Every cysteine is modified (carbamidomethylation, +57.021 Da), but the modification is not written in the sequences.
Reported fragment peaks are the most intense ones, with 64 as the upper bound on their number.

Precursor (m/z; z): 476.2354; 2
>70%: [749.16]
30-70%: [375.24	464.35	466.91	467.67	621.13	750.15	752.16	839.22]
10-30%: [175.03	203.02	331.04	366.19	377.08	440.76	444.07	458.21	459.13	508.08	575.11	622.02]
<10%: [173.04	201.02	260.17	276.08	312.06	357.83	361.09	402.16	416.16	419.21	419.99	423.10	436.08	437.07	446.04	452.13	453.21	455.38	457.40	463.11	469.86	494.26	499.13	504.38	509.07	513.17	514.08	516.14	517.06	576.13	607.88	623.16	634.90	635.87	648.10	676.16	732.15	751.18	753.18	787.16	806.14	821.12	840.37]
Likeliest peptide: AMQLMTEK [99%]
Calculated mass: 950.4565 Da
Precursor error: -0.3 ppm
Intensity explained: 54%
Cleavages seen: 6 of 7
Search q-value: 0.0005
Protein: CBS domain-containing protein (KP509_04G044300, A0A8T2UWG9)
Taxon: Ceratopteris richardii
Stretches of unproven order: E7-K8
Marked peaks: 175.03 a2+, 203.02 b2+, 276.08 y2+, 331.04 b3+, 366.19 y6-H2O++, 375.24 y6++, 377.08 y3+, 440.76 y7++, 444.07 b4+, 466.91 precursor-H2O++, 508.08 y4+, 509.07 y4+ isotope, 575.11 b5+, 576.13 b5+ isotope, 621.13 y5+, 622.02 y5+ isotope, 676.16 b6+, 749.16 y6+, 750.15 y6+ isotope, 787.16 b7-H2O+

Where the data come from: Sample from Ceratopteris richardii. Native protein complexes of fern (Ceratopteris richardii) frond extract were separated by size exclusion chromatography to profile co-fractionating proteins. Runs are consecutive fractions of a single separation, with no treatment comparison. Recorded for this sample: run type: fraction series; material: frond extract; extract: native extract, size exclusion chromatography. For digestion, trypsin was used. The instrument was Orbitrap Fusion. The fragment scans are low resolution (about ±0.5 m/z).